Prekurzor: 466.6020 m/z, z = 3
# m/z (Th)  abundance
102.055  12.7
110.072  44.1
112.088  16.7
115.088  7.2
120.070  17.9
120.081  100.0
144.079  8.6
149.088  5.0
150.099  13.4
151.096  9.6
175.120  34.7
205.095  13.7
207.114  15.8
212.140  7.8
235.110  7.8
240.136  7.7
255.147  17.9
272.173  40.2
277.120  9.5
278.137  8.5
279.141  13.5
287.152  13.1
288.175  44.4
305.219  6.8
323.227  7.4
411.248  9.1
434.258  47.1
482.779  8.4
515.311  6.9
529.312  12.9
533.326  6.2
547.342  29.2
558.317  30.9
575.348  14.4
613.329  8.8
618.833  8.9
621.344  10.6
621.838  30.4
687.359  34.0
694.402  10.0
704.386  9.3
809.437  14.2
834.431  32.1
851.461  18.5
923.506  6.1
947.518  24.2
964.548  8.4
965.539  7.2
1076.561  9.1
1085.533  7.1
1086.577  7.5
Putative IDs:
* [TMTpro]-ELFEFRPR [secure]
Theoretical neutral mass: 1396.7788 Da
Error: +3.9 ppm
Bonds covered: 6 of 7
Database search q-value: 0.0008
Species: Mus musculus
Observed mass: 1396.784 Da
Peak annotations: 120.08 is immonium F, 434.26 is b1, 288.18 is y4++, 272.17 is y2, 175.12 is y1, 687.36 is y5-NH3, 834.43 is y6-NH3, 558.32 is y4-NH3, 547.34 is b2, 947.52 is y7-NH3, 851.46 is y6, 255.15 is y2-NH3, 112.09 is immonium R-NH3, 575.35 is y4, 102.06 is immonium E, 694.40 is b3, 277.12 is internal FE, 704.39 is y5, 411.25 is y3-NH3, 964.55 is y7, 482.78 is y7++

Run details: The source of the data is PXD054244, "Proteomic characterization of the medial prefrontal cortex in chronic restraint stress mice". Species of origin: Mus musculus. Conditions of this sample: material: medial prefrontal cortex. Protein cleavage by trypsin. Instrument | Orbitrap Fusion Lumos.